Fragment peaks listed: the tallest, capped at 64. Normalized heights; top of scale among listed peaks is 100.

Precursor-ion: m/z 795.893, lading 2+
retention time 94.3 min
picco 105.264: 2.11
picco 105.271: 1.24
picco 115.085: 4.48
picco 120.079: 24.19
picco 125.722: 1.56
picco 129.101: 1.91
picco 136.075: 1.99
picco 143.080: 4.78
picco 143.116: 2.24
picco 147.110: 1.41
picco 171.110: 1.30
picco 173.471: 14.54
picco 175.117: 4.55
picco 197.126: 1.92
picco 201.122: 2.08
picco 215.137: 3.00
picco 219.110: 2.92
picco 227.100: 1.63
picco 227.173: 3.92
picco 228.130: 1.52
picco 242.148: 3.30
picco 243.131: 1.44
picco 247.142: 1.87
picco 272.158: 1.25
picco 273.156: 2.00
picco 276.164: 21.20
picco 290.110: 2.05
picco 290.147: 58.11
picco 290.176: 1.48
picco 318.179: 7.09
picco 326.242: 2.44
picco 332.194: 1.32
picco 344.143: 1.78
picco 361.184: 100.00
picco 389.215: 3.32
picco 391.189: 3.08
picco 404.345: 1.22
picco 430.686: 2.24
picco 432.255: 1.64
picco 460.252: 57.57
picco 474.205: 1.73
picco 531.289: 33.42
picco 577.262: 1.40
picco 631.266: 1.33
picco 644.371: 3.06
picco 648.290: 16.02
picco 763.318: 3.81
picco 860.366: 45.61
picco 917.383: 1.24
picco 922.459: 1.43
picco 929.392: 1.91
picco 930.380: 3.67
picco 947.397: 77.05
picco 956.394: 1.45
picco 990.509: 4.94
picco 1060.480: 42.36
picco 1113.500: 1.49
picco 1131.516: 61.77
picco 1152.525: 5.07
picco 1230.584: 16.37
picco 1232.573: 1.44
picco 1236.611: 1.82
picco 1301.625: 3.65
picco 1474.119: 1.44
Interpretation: [+43.0058]-VFAVAISPDQEDTR (prob. 90%)
Theoretical neutral mass: 1589.7686 Da; Bonds covered: 12 of 13; Source protein: Tryptophan 2,3-dioxygenase (TDO2, A0A498NRY6); Position in protein: 458-471; Taxon: Labeo rohita; Observed mass: 1589.771 Da; Residues the ladder does not order: Q10-E11
Peak assignments:
y1: 175.117
y2: 276.164
y3: 391.189
y5: 648.290
y6: 763.318
y7: 860.366
y7^2: 430.686
y8: 947.397
y8^2: 474.205
y9: 1060.480
y10: 1131.516
y11: 1230.584
y12: 1301.625
b1: 143.080
b2: 290.147
b3: 361.184
b4: 460.252
b5: 531.289
b6: 644.371
y5-NH3: 631.266
y8-H2O: 929.392
y8-NH3: 930.380
y10-H2O: 1113.500
a1: 115.085
a4: 432.255
AV-CO internal: 143.116
AV internal: 171.110
IS internal: 201.122
FA internal: 219.110
AVA internal: 242.148
AIS internal: 272.158
FAV internal: 318.179
FAVA internal: 389.215
F immonium: 120.079

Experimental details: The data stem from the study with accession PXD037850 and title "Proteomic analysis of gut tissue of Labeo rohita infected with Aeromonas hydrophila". The sample is from Labeo rohita. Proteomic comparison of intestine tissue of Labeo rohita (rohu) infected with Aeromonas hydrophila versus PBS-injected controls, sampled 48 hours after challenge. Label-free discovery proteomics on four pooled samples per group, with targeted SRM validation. The peptides come from proteins digested with trypsin. Run on Orbitrap Fusion, fragmented with HCD.